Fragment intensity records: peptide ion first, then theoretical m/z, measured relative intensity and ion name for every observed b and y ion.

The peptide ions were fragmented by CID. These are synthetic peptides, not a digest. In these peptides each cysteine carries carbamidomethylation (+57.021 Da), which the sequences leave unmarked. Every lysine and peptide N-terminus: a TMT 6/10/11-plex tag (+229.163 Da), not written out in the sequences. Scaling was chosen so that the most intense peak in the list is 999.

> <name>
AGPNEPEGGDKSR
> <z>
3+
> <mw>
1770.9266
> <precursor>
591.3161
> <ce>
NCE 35
mass/charge, Int., ion
175.119, 20, y1
301.207, 50, b1
310.208, 220, y3^2
358.229, 50, b2
367.722, 20, y4^2
396.232, 10, y5^2
424.743, 350, y6^2
489.264, 20, y7^2
537.791, 999, y8^2
569.324, 140, b4
602.312, 10, y9^2
619.409, 20, y3
659.333, 30, y10^2
698.367, 420, b5
707.860, 30, y11^2
736.371, 140, y12^2
755.899, 20, b11^2
791.457, 10, y5
799.415, 90, b12^2
848.479, 30, y6
924.462, 100, b7
1074.574, 20, y8
1153.532, 70, b10

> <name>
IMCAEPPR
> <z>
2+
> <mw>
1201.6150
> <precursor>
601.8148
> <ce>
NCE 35
mass/charge, Int., ion
175.119, 70, y1
272.172, 20, y2
343.254, 90, b1
369.224, 609, y3
474.295, 50, b2
498.267, 10, y4
569.304, 30, y5
634.325, 50, b3
705.363, 90, b4
729.335, 40, y6
834.405, 999, b5
860.375, 140, y7
931.458, 20, b6
1028.511, 140, b7

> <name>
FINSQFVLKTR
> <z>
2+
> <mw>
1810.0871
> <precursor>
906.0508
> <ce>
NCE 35
mass/charge, Int., ion
276.167, 28, y2
377.239, 563, b1
490.323, 281, b2
604.366, 422, b3
633.424, 408, y3
661.393, 70, y9^2
691.398, 113, b4
717.935, 310, y10^2
746.509, 380, y4
768.471, 450, b9^2
818.995, 366, b10^2
819.456, 464, b5
845.577, 324, y5
966.525, 281, b6
992.645, 380, y6
1065.593, 520, b7
1120.704, 267, y7
1178.677, 239, b8
1207.736, 310, y8
1321.779, 999, y9
1434.863, 788, y10
1535.935, 113, b9
1636.983, 450, b10

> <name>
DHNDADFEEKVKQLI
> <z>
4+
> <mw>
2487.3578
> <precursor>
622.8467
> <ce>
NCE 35
mass/charge, Int., ion
241.632, 40, b2^2
245.186, 20, y2
298.653, 110, b3^2
345.197, 50, b1
356.167, 719, b4^2
373.245, 40, y3
391.685, 290, b5^2
439.295, 10, y7^3
449.199, 480, b6^2
482.256, 220, b2
522.733, 100, b7^2
531.332, 30, y9^3
553.939, 450, b10^3
569.675, 10, y10^3
587.254, 260, b8^2
593.354, 50, y11^3
593.918, 190, y6^2
596.299, 20, b3
651.775, 90, b9^2
658.439, 330, y7^2
669.710, 10, y13^3
706.047, 999, b12^3
711.326, 30, b4
715.397, 30, y14^3
722.961, 410, y8^2
730.502, 170, y4
748.734, 300, b13^3
782.363, 20, b5
786.428, 60, b14^3
796.495, 549, y9^2
829.571, 80, y5
830.404, 70, b10^2
854.008, 689, y10^2
879.939, 40, b11^2
889.527, 370, y11^2
897.390, 80, b6
947.040, 120, y12^2
1044.458, 10, b7

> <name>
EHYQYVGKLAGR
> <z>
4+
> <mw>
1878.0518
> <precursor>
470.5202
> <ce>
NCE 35
mass/charge, Int., ion
175.119, 20, y1
248.639, 60, b2^2
303.178, 20, y3
330.171, 90, b3^2
359.213, 80, b1
364.896, 10, y8^3
387.263, 30, y5^2
407.582, 130, y9^3
416.262, 559, y4
461.936, 230, y10^3
465.308, 340, y7^2
475.732, 70, b5^2
488.606, 40, b8^3
496.272, 559, b2
507.623, 10, y11^3
525.266, 50, b6^2
526.301, 30, b9^3
546.840, 999, y8^2
549.980, 10, b10^3
610.869, 300, y9^2
659.335, 130, b3
692.401, 80, y10^2
787.394, 20, b4
788.948, 20, b9^2

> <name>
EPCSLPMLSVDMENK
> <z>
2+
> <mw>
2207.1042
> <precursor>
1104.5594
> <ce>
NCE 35
mass/charge, Int., ion
359.213, 170, b1
376.276, 40, y1
456.266, 20, b2
490.319, 110, y2
616.296, 40, b3
619.361, 50, y3
703.328, 260, b4
750.402, 519, y4
816.412, 440, b5
865.429, 190, y5
913.465, 20, b6
925.457, 180, y14^2
964.497, 90, y6
1044.506, 100, b7
1051.529, 320, y7
1157.590, 130, b8
1164.613, 110, y8
1244.622, 50, b9
1295.654, 30, y9
1343.690, 70, b10
1392.706, 999, y10
1458.717, 330, b11
1505.791, 80, y11
1589.757, 30, b12
1592.823, 60, y12
1718.800, 60, b13
1832.843, 50, b14
1849.906, 270, y14

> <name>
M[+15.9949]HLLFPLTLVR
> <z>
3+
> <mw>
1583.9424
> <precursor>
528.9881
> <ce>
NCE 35
mass/charge, Int., ion
175.119, 10, y1
257.636, 70, b2^2
274.187, 10, y2
301.205, 20, y5^2
314.178, 549, b3^2
349.732, 609, y6^2
370.720, 829, b4^2
377.206, 10, b1
387.271, 30, y3
423.266, 390, y7^2
444.254, 709, b5^2
479.808, 10, y8^2
488.319, 180, y4
492.781, 40, b6^2
514.265, 350, b2
549.323, 40, b7^2
599.846, 30, b8^2
601.403, 110, y5
627.349, 110, b3
656.388, 20, b9^2
698.456, 999, y6
705.923, 10, b10^2
740.433, 180, b4
845.524, 390, y7
887.501, 210, b5
958.608, 130, y8